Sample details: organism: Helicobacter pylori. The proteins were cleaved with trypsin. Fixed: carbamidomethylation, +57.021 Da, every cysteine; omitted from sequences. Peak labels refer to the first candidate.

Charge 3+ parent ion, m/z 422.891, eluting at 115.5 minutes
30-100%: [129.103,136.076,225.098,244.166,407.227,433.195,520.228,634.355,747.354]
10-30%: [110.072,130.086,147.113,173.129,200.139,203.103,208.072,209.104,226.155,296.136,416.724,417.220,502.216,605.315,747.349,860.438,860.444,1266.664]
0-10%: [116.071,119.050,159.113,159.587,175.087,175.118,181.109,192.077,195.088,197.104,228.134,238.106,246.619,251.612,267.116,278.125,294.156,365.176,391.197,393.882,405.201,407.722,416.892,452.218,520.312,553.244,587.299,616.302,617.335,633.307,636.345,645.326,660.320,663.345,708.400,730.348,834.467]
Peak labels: 147.113 y1 | 244.166 y2 | 407.227 y3 | 520.312 y4 | 634.355 y5 | 834.467 y7 | 393.882 y10+++ | 225.098 b2 | 296.136 b3 | 433.195 b4 | 520.228 b5 | 633.307 b6 | 747.354 b7 | 860.438 b8 | 129.103 y1-H2O | 130.086 y1-NH3 | 226.155 y2-H2O | 617.335 y5-NH3 | 278.125 b3-H2O | 502.216 b5-H2O | 251.612 b5-H2O++ | 365.176 b7-H2O++ | 197.104 a2 | 405.201 a4 | 605.315 a6 | 416.892 prec-H2O+++ | 417.220 prec-NH3+++ | 1266.664 prec | 181.109 int HA-CO | 200.139 int LN-CO | 209.104 int HA | 228.134 int LN | 391.197 int NIY | 110.072 imm. H | 136.076 imm. Y
Peptide: SHAHSLNIYPK
Conf.: firm, 99%
PTMs: none | Calculated mass: 1265.6517 Da | Explained intensity: 82% | Bonds covered: 10 of 10 | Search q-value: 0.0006 | Order not fixed by the main ion series: none